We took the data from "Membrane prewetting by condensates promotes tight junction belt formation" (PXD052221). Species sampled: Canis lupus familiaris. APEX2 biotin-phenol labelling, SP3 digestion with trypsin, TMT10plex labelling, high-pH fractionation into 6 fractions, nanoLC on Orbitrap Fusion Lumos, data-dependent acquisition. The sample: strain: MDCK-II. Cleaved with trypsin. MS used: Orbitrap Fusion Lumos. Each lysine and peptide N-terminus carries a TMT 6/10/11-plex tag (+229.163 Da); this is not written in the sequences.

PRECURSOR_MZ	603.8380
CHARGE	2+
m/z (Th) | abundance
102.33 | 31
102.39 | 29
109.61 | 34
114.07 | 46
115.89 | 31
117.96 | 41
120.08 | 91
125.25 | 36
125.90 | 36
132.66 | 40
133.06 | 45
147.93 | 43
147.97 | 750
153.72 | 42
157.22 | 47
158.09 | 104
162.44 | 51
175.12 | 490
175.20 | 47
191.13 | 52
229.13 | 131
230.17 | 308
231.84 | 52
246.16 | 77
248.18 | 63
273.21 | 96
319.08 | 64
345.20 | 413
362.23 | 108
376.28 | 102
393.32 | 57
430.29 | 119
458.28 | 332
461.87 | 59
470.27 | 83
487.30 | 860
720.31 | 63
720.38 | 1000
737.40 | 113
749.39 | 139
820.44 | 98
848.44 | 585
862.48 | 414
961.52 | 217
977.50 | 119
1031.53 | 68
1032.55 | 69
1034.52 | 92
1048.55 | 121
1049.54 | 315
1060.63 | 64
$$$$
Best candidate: DIFDQLAR
Estimated probability: 0.99
Formula: C51[13C]4H88N13[15N]O16
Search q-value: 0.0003
Order not fixed by the main ion series: F3-D4
Ions assigned: 120.08: immonium F, 158.09: y1-17, 175.12: y1, 229.13: y2-17, 230.17: intact tag, 246.16: y2, 345.20: b1, 430.29: a2, 458.28: b2, 470.27: y4-17, 487.30: y4, 720.38: b4, 749.39: y6, 820.44: a5, 848.44: b5, 862.48: y7, 961.52: b6, 1032.55: b7